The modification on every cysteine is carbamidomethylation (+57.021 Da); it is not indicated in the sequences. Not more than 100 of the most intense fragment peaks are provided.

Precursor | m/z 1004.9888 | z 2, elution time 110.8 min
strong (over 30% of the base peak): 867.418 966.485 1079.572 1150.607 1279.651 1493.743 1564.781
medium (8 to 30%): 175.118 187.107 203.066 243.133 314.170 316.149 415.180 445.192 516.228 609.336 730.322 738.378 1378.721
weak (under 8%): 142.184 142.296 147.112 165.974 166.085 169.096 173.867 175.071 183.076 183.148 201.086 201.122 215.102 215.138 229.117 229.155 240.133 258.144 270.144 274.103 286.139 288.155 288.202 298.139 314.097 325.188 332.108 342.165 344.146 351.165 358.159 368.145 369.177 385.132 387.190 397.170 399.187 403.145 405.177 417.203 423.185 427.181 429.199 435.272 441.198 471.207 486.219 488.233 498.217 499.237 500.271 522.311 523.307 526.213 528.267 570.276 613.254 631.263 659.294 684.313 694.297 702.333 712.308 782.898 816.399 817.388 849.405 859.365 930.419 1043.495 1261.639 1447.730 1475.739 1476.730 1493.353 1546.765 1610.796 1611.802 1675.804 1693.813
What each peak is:
y11 1279.651
y13 1493.743
y10 1150.607
y8 966.485
y7 867.418
y14 1564.781
y9 1079.572
b3 316.149
b4 445.192
internal LE 243.133
y12 1378.721
b5 516.228
y5 609.336
y6 738.378
y1 175.118
internal LEA 314.170
b7 730.322
internal EAN(+0.98)V 415.180
b2 203.066
internal N(+0.98)V-CO 187.107
y11-H2O 1261.639
y15 1693.813
b4-H2O 427.181
b5-H2O 498.217
b7-H2O 712.308
internal DL-CO 201.122
internal DLEA 429.199
internal DLE 358.159
b3-H2O 298.139
y2 288.202
y13-NH3 1476.730
internal DL 229.117
internal LE-CO 215.138
a7 702.333
b6 631.263
a5 488.233
y3 435.272
a3 288.155
b10 1043.495
y14-H2O 1546.765
y7-H2O 849.405
b8 859.365
internal N(+0.98)VE 344.146
internal EA 201.086
y13-H2O 1475.739
y14^2+ 782.898
internal AN(+0.98)V 286.139
a2 175.071
internal N(+0.98)V 215.102
internal EA-H2O 183.076
y15-H2O 1675.804
Top candidate: SDLEAN(+0.98)VEALVEESSFLR - confident
Molecular formula: C86H137N21O34
Calculated monoisotopic mass: 2007.9637 Da
Error: -0.3 ppm
Share of listed intensity explained: 82%
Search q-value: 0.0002
Protein match: Keratin, type II cuticular Hb5 (KRT85, P78386)
Protein positions: 240-257
Species: Homo sapiens
Stretches of unproven order: S1-D2

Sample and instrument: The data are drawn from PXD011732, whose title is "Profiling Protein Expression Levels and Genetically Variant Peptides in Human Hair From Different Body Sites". The sample was taken from Homo sapiens. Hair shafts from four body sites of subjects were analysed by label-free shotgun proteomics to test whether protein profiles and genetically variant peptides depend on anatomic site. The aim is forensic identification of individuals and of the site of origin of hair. Enzyme: trypsin. MS/MS on Q Exactive, fragmentation by HCD.